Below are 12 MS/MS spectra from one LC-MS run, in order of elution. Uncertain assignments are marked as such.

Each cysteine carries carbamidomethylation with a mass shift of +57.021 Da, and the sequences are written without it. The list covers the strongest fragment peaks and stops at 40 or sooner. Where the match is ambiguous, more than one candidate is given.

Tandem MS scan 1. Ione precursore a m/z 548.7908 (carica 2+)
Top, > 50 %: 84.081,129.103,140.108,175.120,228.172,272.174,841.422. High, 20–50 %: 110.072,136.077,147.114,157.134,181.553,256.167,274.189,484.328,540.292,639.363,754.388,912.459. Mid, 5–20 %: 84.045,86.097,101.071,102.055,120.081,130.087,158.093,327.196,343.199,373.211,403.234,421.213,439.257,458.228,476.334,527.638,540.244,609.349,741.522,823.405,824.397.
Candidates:
#1 (prop)-KASDVHEVR (confidence 50%)
#2 K(prop)ASDVHEVR (confidence 40%)
Same sequence; the site is what is uncertain.
Fragment assignments (first sequence): 175.120 (y(1)) | 274.189 (y(2)) | 403.234 (y(3)) | 540.292 (y(4)) | 639.363 (y(5)) | 754.388 (y(6)) | 841.422 (y(7)) | 421.213 (y(7)++) | 912.459 (y(8)) | 256.167 (b(2)) | 343.199 (b(3)) | 458.228 (b(4)) | 823.405 (b(7)) | 158.093 (y(1)-NH3) | 824.397 (y(7)-NH3) | 157.134 (a(1)) | 228.172 (a(2)) | 84.045 (immonium E-H2O) | 84.081 (immonium K-NH3) | 102.055 (immonium E) | 110.072 (immonium H)

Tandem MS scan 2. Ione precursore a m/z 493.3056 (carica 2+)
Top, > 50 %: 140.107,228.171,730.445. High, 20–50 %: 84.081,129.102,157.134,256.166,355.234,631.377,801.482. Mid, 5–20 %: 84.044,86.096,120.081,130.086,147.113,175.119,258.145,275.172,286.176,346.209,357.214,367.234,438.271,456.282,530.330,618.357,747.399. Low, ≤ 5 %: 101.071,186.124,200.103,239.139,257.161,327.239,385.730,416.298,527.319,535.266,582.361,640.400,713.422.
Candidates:
#1 K(prop)AVTK(prop)AQK (confidence 85%)
#2 other (confidence 15%)
Bonds covered: 7 of 7
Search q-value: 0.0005
Fragment assignments: 147.113 (y(1)) | 275.172 (y(2)) | 346.209 (y(3)) | 530.330 (y(4)) | 631.377 (y(5)) | 730.445 (y(6)) | 801.482 (y(7)) | 256.166 (b(2)) | 355.234 (b(3)) | 456.282 (b(4)) | 640.400 (b(5)) | 129.102 (y(1)-H2O) | 130.086 (y(1)-NH3) | 257.161 (y(2)-H2O) | 258.145 (y(2)-NH3) | 713.422 (y(6)-NH3) | 357.214 (y(6)-NH3++) | 239.139 (b(2)-NH3) | 438.271 (b(4)-H2O) | 157.134 (a(1)) | 228.171 (a(2)) | 327.239 (a(3)) | 200.103 (int AQ) | 286.176 (int TK(prop)) | 84.044 (immonium Q-NH3) | 84.081 (immonium K-NH3) | 101.071 (immonium Q)

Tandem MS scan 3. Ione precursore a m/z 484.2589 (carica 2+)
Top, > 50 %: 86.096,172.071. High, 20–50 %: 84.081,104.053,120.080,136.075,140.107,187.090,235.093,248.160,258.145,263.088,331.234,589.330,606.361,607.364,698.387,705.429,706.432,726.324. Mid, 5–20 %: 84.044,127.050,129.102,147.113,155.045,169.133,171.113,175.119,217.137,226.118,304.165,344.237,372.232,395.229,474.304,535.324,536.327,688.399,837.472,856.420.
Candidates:
#1 MMVAGFK(prop)K (confidence 90%)
Bonds covered: 5 of 7
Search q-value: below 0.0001
Fragment assignments: 147.113 (y(1)) | 331.234 (y(2)) | 535.324 (y(4)) | 606.361 (y(5)) | 705.429 (y(6)) | 263.088 (b(2)) | 129.102 (y(1)-H2O) | 589.330 (y(5)-NH3) | 688.399 (y(6)-NH3) | 235.093 (a(2)) | 84.081 (immonium K-NH3) | 104.053 (immonium M) | 120.080 (immonium F)

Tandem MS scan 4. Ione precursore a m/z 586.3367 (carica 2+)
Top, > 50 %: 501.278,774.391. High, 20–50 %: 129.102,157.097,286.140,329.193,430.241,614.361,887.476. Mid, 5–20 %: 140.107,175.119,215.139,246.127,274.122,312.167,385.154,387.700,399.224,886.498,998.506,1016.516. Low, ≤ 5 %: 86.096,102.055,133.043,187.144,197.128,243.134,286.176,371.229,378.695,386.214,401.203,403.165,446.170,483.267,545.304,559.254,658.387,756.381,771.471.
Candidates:
#1 TK(prop)DLIIEQR (confidence 40%)
#2 other (confidence 60%)
Fragment assignments: 175.119 (y(1)) | 545.304 (y(4)) | 658.387 (y(5)) | 771.471 (y(6)) | 886.498 (y(7)) | 286.176 (b(2)) | 401.203 (b(3)) | 86.096 (immonium L/I) | 102.055 (immonium E)

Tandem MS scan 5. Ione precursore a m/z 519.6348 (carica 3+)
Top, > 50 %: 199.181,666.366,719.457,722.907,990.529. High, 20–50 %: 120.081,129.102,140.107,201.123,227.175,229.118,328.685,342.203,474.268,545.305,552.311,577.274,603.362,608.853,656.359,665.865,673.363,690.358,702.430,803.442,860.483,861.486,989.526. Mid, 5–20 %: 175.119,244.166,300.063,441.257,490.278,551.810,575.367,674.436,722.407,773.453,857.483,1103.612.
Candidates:
#1 ILDLIESGKK(prop)EGAK (confidence 40%)
#2 ILDLIESGK(prop)KEGAK (confidence 40%)
#3 ILDLIESGKKEGAK(prop) (confidence 5%)
Same sequence; the site is what is uncertain.
Fragment assignments (first sequence): 773.453 (y(7)) | 860.483 (y(8)) | 989.526 (y(9)) | 551.810 (y(10)++) | 665.865 (y(12)++) | 722.407 (y(13)++) | 227.175 (b(2)) | 342.203 (b(3)) | 129.102 (y(1)-H2O) | 201.123 (y(2)-NH3) | 199.181 (a(2)) | 861.486 (y(8) iso1)

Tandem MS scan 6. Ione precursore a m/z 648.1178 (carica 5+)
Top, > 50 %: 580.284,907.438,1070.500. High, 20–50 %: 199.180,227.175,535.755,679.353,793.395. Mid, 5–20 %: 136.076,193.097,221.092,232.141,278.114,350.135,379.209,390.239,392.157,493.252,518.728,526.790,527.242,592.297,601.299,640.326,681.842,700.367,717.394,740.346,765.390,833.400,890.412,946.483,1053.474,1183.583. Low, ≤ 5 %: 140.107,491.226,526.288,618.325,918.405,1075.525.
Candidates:
#1 SAAREDDSIRPFK(prop)VETSDEEIHDLHQR (confidence 30%)
#2 other (confidence 70%)
Fragment assignments: 740.346 (y(12)++) | 765.390 (b(13)++) | 580.284 (y(9)-NH3++)

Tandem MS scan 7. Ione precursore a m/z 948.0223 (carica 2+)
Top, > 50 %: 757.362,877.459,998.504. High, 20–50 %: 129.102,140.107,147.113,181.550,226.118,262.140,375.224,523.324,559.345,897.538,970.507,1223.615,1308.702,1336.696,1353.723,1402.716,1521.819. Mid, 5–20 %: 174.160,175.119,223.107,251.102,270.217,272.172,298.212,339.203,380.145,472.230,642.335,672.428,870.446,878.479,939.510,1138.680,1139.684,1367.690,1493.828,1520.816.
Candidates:
#1 RWEVADLQPQLK(prop)IDK (confidence 90%)
Bonds covered: 10 of 14
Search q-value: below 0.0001
Fragment assignments: 147.113 (y(1)) | 262.140 (y(2)) | 375.224 (y(3)) | 559.345 (y(4)) | 672.428 (y(5)) | 897.538 (y(7)) | 1138.680 (y(9)) | 472.230 (b(3)) | 642.335 (b(5)) | 757.362 (b(6)) | 870.446 (b(7)) | 998.504 (b(8)) | 1223.615 (b(10)) | 1336.696 (b(11)) | 1520.816 (b(12)) | 129.102 (y(1)-H2O) | 970.507 (a(8)) | 1308.702 (a(11)) | 939.510 (parent-NH3++) | 226.118 (int QP) | 270.217 (int LK(prop)-CO) | 298.212 (int LK(prop)) | 339.203 (int LQP) | 523.324 (int PQLK(prop)) | 1139.684 (y(9) iso1) | 1521.819 (b(12) iso1)

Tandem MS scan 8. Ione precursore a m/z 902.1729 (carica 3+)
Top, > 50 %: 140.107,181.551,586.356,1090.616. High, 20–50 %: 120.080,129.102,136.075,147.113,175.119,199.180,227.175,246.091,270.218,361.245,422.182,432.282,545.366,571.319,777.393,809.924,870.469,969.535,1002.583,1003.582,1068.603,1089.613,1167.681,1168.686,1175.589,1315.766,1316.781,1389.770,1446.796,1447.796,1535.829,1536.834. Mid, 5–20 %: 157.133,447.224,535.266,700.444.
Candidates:
#1 ILTGGADKNVVVFDK(prop)SSEQILATLK selected as M+2 (confidence 40%)
#2 other (confidence 60%)
Fragment assignments: 147.113 (y(1)) | 361.245 (y(3)) | 432.282 (y(4)) | 545.366 (y(5)) | 1002.583 (y(9)) | 1089.613 (y(10)) | 1535.829 (y(13)) | 227.175 (b(2)) | 870.469 (b(9)) | 969.535 (b(10)) | 1068.603 (b(11)) | 1167.681 (b(12)) | 129.102 (y(1)-H2O) | 199.180 (a(2)) | 447.224 (int FDK(prop)) | 120.080 (immonium F) | 1003.582 (y(9) iso1) | 1090.616 (y(10) iso1) | 1168.686 (b(12) iso1) | 1536.834 (y(13) iso1)

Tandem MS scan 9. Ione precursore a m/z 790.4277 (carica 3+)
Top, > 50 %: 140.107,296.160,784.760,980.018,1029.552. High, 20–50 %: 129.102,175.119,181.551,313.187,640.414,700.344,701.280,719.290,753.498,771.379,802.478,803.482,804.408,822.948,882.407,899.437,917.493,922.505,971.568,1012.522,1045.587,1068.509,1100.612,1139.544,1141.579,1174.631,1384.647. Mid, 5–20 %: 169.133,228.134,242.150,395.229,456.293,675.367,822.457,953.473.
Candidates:
#1 K(prop)FANSLVGVQQQLQAFNTYR selected as M+1 (confidence 35%)
#2 other (confidence 65%)
Fragment assignments: 175.119 (y(1)) | 700.344 (y(5)) | 771.379 (y(6)) | 899.437 (y(7)) | 1012.522 (y(8)) | 1100.612 (b(10)) | 882.407 (y(7)-NH3) | 917.493 (y(16)-H2O++)

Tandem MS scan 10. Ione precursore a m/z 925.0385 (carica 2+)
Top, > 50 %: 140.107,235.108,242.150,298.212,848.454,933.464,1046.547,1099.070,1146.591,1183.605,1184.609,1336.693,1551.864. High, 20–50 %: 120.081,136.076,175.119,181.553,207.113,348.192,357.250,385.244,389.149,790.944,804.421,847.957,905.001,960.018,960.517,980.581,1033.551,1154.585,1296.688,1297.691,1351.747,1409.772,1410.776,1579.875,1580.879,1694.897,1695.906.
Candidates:
#1 IK(prop)SLEEIYLFSLPIK (confidence 40%)
#2 other (confidence 60%)
Fragment assignments: 357.250 (y(3)) | 980.581 (y(8)) | 1351.747 (y(11)) | 1551.864 (y(13)) | 298.212 (b(2)) | 385.244 (b(3)) | 120.081 (immonium F) | 136.076 (immonium Y)

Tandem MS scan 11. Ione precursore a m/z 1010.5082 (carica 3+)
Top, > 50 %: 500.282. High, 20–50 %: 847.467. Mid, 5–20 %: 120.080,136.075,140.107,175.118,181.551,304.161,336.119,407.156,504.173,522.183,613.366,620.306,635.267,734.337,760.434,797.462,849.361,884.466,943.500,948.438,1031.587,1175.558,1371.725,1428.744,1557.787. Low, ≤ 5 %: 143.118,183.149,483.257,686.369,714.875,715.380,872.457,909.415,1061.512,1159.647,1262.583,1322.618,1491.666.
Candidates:
#1 DGYADIVDVLNSPLEGPDQK(prop)SFIPVER (confidence 90%)
Bonds covered: 21 of 26
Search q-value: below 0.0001
Fragment assignments: 175.118 (y(1)) | 304.161 (y(2)) | 500.282 (y(4)) | 613.366 (y(5)) | 760.434 (y(6)) | 847.467 (y(7)) | 1031.587 (y(8)) | 1159.647 (y(9)) | 1371.725 (y(11)) | 686.369 (y(11)++) | 1428.744 (y(12)) | 714.875 (y(12)++) | 1557.787 (y(13)) | 884.466 (y(15)++) | 336.119 (b(3)) | 407.156 (b(4)) | 522.183 (b(5)) | 635.267 (b(6)) | 734.337 (b(7)) | 849.361 (b(8)) | 948.438 (b(9)) | 1061.512 (b(10)) | 1175.558 (b(11)) | 1262.583 (b(12)) | 483.257 (y(4)-NH3) | 504.173 (b(5)-H2O) | 120.080 (immonium F) | 136.075 (immonium Y) | 715.380 (y(12)++ iso1)

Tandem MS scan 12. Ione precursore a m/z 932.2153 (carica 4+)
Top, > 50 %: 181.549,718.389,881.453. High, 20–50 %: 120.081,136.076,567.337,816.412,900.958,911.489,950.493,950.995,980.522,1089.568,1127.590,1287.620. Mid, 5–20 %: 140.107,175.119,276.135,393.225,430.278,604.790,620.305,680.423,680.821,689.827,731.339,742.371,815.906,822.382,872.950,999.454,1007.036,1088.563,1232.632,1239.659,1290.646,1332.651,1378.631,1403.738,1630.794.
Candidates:
#1 FQSSAVMALQEASEAYLVGLFEDTNLCAIHAK(prop)R (confidence 40%)
#2 other (confidence 60%)
Fragment assignments: 175.119 (y(1)) | 430.278 (y(3)) | 567.337 (y(4)) | 680.423 (y(5)) | 911.489 (y(7)) | 1239.659 (y(10)) | 742.371 (y(12)++) | 1630.794 (y(13)) | 815.906 (y(13)++) | 900.958 (y(15)++) | 950.493 (y(16)++) | 1007.036 (y(17)++) | 1088.563 (y(18)++) | 276.135 (b(2)) | 620.305 (b(6)) | 822.382 (b(8)) | 393.225 (int HAK(prop)) | 120.081 (immonium F) | 136.076 (immonium Y) | 816.412 (y(13)++ iso1) | 950.995 (y(16)++ iso1)

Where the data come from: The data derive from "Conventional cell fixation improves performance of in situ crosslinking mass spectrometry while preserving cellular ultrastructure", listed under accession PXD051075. The study's record names Escherichia coli and Homo sapiens. Conditions of this sample: strain: A549; material: cells; treatment: 4% formaldehyde fixation; dose: 1 mM labeling reagent; time: 30 min labeling; medium: Ham's F-12K with 10% FBS. Proteins were subjected to digestion with trypsin. Fragment spectra were generated by HCD and measured on Orbitrap Eclipse.